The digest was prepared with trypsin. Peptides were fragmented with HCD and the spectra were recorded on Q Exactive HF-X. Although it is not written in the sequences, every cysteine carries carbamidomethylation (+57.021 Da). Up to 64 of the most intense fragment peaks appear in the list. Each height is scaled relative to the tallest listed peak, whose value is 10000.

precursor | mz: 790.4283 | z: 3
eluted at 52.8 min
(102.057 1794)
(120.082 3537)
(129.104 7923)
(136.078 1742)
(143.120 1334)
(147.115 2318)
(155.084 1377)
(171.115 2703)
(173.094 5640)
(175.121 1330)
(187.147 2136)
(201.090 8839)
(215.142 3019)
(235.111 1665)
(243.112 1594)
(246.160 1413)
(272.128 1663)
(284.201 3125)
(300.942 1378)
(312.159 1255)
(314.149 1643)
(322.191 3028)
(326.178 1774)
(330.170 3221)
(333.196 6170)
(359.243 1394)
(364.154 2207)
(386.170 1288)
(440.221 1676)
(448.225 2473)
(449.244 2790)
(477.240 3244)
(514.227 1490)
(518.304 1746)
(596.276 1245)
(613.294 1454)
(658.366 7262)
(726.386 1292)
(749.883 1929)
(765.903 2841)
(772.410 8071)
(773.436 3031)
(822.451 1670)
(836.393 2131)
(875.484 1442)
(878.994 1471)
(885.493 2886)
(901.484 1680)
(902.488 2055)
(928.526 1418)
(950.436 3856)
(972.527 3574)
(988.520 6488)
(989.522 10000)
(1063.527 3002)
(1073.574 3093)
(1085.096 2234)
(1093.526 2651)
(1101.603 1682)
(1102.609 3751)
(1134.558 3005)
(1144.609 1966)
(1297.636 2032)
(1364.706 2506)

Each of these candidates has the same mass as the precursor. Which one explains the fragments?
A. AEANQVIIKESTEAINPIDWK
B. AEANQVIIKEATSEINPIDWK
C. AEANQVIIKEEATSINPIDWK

Option C, AEANQVIIKEEATSINPIDWK. Matches among the b and y ions: 17 for A, 17 for B and 20 for C.

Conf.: 0.99
Peak annotations: b2 at 201.09, y6 at 772.41, y1-18 at 129.10, y5 at 658.37, y2 at 333.20, a2 at 173.09, y8 at 972.53, y9 at 1073.57, y7 at 885.49, y13^2 at 765.90, y3 at 448.23, y1 at 147.12, y19^2 at 1085.10, y10 at 1144.61, imm(E) at 102.06, internal-PID at 326.18, internal-NPID at 440.22, y14^2 at 822.45, b3 at 272.13, internal-ANQ at 314.15, b5 at 514.23, y15^2 at 878.99, b6 at 613.29, y16^2 at 928.53, b7 at 726.39, b4 at 386.17, b6-17 at 596.28
Likely also present: ITDFLSENAEVIAR [z=2] - y1 at 175.12, b2 at 215.14, y2 at 246.16, b3 at 330.17, y3 at 359.24, b4 at 477.24, y8 at 901.48, y9 at 988.52, y10 at 1101.60